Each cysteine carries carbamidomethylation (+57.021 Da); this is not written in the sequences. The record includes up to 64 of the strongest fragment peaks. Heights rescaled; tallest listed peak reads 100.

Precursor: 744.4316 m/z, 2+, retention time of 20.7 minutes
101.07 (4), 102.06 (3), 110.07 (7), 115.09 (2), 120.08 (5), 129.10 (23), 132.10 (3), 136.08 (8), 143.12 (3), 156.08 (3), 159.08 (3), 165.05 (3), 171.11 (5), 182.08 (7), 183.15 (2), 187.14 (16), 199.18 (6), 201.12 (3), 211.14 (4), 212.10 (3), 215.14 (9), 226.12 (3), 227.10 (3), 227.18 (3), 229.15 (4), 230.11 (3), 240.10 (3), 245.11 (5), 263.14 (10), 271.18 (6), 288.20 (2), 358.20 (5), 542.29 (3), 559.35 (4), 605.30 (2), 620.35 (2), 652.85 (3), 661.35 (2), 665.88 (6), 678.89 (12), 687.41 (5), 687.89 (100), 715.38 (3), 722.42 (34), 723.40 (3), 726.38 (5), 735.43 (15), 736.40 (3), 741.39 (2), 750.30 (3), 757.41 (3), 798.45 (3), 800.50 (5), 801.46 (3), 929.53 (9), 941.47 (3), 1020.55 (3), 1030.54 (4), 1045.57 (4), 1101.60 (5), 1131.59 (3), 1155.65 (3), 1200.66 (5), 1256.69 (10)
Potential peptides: {"TITSREIQTAVRL": "99%"}
Formula: C63H114N20O21
Precursor mass error: +1.3 ppm
Intensity explained: 29%
Backbone bonds with an ion: 9 of 12
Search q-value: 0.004
Measured neutral mass: 1486.849 Da
Peptide ends: one end was not made by the enzyme
Assigned peaks:
101.07 4 imm. Q
102.06 3 imm. E
110.07 7 unknown
115.09 2 unknown
120.08 5 unknown
129.10 23 unknown
132.10 3 y1
136.08 8 unknown
143.12 3 unknown
156.08 3 unknown
159.08 3 unknown
165.05 3 unknown
171.11 5 unknown
182.08 7 unknown
183.15 2 unknown
187.14 16 a2
199.18 6 unknown
201.12 3 unknown
211.14 4 unknown
212.10 3 unknown
215.14 9 b2
226.12 3 unknown
227.10 3 unknown
227.18 3 unknown
229.15 4 unknown
230.11 3 unknown
240.10 3 unknown
245.11 5 unknown
263.14 10 unknown
271.18 6 y2-NH3
288.20 2 y2
358.20 5 unknown
542.29 3 b5-NH3
559.35 4 y5
605.30 2 unknown
620.35 2 unknown
652.85 3 unknown
661.35 2 unknown
665.88 6 unknown
678.89 12 b12++
687.41 5 y6
687.89 100 unknown
715.38 3 unknown
722.42 34 unknown
723.40 3 unknown
726.38 5 unknown
735.43 15 p-H2O++
736.40 3 unknown
741.39 2 unknown
750.30 3 unknown
757.41 3 unknown
798.45 3 unknown
800.50 5 y7
801.46 3 b7
929.53 9 y8
941.47 3 unknown
1020.55 3 unknown
1030.54 4 b9
1045.57 4 unknown
1101.60 5 b10
1131.59 3 unknown
1155.65 3 y10-NH3
1200.66 5 b11
1256.69 10 y11-NH3

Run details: Sample origin: Homo sapiens. Recorded for this sample: material: sperm; extract: acid-extracted protamines, gel bands of protamine 1 and 2. The protease here was chymotrypsin. Acquisition instrument: Orbitrap Fusion Lumos.